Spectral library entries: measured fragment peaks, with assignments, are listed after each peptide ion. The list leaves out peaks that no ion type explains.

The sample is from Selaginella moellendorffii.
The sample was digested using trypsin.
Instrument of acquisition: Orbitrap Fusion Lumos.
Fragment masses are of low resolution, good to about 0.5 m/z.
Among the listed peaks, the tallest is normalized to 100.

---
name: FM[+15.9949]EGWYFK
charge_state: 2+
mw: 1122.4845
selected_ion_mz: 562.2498
ms2:
- {mz: 294.25, intensity: 7.2, ann: "y2"}
- {mz: 295.18, intensity: 10.6, ann: "b2"}
- {mz: 424.28, intensity: 8.0, ann: "b3"}
- {mz: 457.38, intensity: 9.9, ann: "y3"}
- {mz: 488.92, intensity: 13.3, ann: "y7(2+)"}
- {mz: 553.24, intensity: 28.9, ann: "precursor-H2O(2+)"}
- {mz: 643.62, intensity: 5.3, ann: "y4"}
- {mz: 667.42, intensity: 6.4, ann: "b5"}
- {mz: 700.51, intensity: 26.5, ann: "y5"}
- {mz: 701.50, intensity: 8.8, ann: "y5 iso1"}
- {mz: 802.49, intensity: 3.8, ann: "a6"}
- {mz: 811.65, intensity: 6.0, ann: "y6-H2O"}
- {mz: 829.56, intensity: 100.0, ann: "y6"}
- {mz: 976.72, intensity: 10.1, ann: "y7"}
Certainty: 99%

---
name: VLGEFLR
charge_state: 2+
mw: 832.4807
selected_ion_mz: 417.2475
ms2:
- {mz: 185.22, intensity: 13.1, ann: "a2"}
- {mz: 213.18, intensity: 14.9, ann: "b2"}
- {mz: 399.31, intensity: 7.3, ann: "b4"}
- {mz: 435.40, intensity: 4.5, ann: "y3"}
- {mz: 621.50, intensity: 100.0, ann: "y5"}
- {mz: 622.49, intensity: 42.1, ann: "y5 iso1"}
- {mz: 734.55, intensity: 4.6, ann: "y6"}
Certainty: 95%

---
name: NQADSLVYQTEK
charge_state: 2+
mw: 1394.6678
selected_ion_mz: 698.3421
ms2:
- {mz: 243.13, intensity: 15.7, ann: "b2"}
- {mz: 377.40, intensity: 17.2, ann: "y3"}
- {mz: 429.20, intensity: 9.9, ann: "b4"}
- {mz: 505.41, intensity: 20.9, ann: "y4"}
- {mz: 611.46, intensity: 8.7, ann: "b6-H2O"}
- {mz: 629.43, intensity: 18.0, ann: "b6"}
- {mz: 641.54, intensity: 12.6, ann: "y11(2+)"}
- {mz: 668.52, intensity: 89.4, ann: "y5"}
- {mz: 669.49, intensity: 20.6, ann: "y5 iso1"}
- {mz: 689.35, intensity: 55.6, ann: "precursor-H2O(2+)"}
- {mz: 711.51, intensity: 13.8, ann: "b7-NH3"}
- {mz: 728.52, intensity: 27.8, ann: "b7"}
- {mz: 767.55, intensity: 56.1, ann: "y6"}
- {mz: 768.56, intensity: 17.0, ann: "y6 iso1"}
- {mz: 874.56, intensity: 9.9, ann: "b8-NH3"}
- {mz: 880.60, intensity: 25.0, ann: "y7"}
- {mz: 881.76, intensity: 8.3, ann: "y7 iso1"}
- {mz: 891.56, intensity: 11.5, ann: "b8"}
- {mz: 892.69, intensity: 7.4, ann: "b8 iso1"}
- {mz: 967.74, intensity: 36.3, ann: "y8"}
- {mz: 968.77, intensity: 17.4, ann: "y8 iso1"}
- {mz: 1019.68, intensity: 12.3, ann: "b9"}
- {mz: 1020.65, intensity: 8.4, ann: "b9 iso1"}
- {mz: 1082.78, intensity: 60.4, ann: "y9"}
- {mz: 1083.74, intensity: 25.0, ann: "y9 iso1"}
- {mz: 1153.81, intensity: 100.0, ann: "y10"}
- {mz: 1154.78, intensity: 49.7, ann: "y10 iso1"}
Certainty: 99%